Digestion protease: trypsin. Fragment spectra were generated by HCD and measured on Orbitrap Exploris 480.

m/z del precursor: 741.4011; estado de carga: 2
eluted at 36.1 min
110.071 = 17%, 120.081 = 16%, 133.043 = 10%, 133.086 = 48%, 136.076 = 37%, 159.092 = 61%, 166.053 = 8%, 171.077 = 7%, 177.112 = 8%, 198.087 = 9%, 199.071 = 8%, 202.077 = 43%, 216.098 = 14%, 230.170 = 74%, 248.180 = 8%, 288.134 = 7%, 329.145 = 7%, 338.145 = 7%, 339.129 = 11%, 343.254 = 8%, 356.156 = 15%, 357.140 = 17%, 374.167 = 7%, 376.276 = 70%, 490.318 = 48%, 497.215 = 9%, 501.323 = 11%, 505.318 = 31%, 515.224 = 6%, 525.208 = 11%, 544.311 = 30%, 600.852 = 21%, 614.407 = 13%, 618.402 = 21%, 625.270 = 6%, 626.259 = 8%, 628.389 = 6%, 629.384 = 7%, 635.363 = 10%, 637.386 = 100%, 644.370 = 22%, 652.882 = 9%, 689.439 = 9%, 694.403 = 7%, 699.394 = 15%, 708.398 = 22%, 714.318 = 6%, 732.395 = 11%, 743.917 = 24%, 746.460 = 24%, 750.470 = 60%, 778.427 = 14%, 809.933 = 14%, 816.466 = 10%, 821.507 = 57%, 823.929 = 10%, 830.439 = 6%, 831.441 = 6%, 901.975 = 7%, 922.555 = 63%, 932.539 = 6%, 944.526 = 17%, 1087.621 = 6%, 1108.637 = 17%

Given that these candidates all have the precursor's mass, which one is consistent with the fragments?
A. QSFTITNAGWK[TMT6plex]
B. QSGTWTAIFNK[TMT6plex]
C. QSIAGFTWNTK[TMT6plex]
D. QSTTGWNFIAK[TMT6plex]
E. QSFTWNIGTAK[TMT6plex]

B fits best. Compare the matched b and y ions: 2 for A, 9 for B, 2 for C, 3 for D and 2 for E.

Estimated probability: 0.99
Fragment assignments: y1 376.276 | y2 490.318 | y3 637.386 | y4 750.470 | y5 821.507 | y6 922.555 | y7 1108.637 | b2 216.098 | b4 374.167 | b2-H2O 198.087 | b2-NH3 199.071 | b4-H2O 356.156 | b4-NH3 357.140 | b7-H2O 714.318 | precursor-H2O^2+ 732.395 | internal TW 288.134 | F immonium 120.081 | W immonium 159.092 | tag ion 230.170